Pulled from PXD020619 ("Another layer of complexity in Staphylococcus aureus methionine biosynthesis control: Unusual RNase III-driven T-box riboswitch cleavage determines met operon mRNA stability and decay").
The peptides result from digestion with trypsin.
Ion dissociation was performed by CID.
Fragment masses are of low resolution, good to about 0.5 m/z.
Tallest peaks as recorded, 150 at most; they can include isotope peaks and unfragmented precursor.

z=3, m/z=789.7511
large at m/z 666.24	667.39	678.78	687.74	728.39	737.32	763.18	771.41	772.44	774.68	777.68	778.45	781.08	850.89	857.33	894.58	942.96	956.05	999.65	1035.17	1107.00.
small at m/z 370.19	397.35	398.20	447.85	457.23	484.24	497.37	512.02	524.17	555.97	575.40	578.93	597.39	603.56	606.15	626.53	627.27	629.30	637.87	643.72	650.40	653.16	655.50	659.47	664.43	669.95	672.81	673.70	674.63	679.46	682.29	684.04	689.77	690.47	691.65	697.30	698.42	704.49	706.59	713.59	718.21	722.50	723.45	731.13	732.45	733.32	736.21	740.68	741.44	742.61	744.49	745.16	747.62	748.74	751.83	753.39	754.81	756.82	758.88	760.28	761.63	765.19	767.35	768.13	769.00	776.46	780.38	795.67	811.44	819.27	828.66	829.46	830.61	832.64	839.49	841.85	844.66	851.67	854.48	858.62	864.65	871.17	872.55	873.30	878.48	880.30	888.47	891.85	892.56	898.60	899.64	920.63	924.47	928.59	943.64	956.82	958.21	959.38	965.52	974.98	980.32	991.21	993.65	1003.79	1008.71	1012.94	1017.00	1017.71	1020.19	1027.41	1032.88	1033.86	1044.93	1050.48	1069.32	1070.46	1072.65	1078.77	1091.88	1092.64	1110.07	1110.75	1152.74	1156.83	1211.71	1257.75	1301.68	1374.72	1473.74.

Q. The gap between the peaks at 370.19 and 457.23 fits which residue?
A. The residue mass of serine (S) is 87.03, which matches the gap of 87.04.

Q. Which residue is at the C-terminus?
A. Lysine, written K.

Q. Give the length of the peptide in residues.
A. It contains 21 residues.

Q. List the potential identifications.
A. EVTFK(+8.01)DEPGVTYVVQPISTNK(+8.01)
Reliability: almost certain, 99%

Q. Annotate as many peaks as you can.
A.
370.19: y3 +TNK(+8.01)
457.23: y4 +S
667.39: y6 +PI
894.58: y8 +VQ
447.85: y8++
993.65: y9 +V
578.93: y10++ +Y
1257.75: y11 +T
678.78: y12++ +V
728.39: b6
857.33: b7 +E
555.97: b10++ +PGV
1211.71: b11 +T
1374.72: b12 +Y
1473.74: b13 +V
737.32: b13++
850.89: b15++ +VQ
956.05: b17++ +PI
999.65: b18++ +S